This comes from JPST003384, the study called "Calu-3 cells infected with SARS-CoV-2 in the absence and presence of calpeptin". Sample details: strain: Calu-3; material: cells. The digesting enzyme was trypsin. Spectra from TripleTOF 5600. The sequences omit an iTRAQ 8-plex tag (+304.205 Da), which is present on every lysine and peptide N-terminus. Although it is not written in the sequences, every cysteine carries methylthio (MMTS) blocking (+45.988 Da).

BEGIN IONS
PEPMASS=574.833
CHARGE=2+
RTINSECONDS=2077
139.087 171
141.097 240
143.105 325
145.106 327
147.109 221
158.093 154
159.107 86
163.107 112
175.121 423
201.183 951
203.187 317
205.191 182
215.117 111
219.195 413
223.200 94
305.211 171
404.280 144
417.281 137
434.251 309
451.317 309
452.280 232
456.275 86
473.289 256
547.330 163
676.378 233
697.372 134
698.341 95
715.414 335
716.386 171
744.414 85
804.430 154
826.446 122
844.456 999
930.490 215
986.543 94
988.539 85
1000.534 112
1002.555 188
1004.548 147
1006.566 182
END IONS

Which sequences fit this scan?
ELEQLGR
Probability correct: 95%
Alternatives: none close

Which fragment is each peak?
158.093 (y(1)-NH3), 175.121 (y(1)), 215.117 (y(2)-NH3), 305.211 (tag ion), 434.251 (b(1)), 473.289 (y(4)), 547.330 (b(2)), 676.378 (b(3)), 715.414 (y(6)), 804.430 (b(4))

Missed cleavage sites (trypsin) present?
The peptide contains none.

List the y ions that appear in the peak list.
y1, y4 and y6.

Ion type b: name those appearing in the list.
b1, b2, b3 and b4.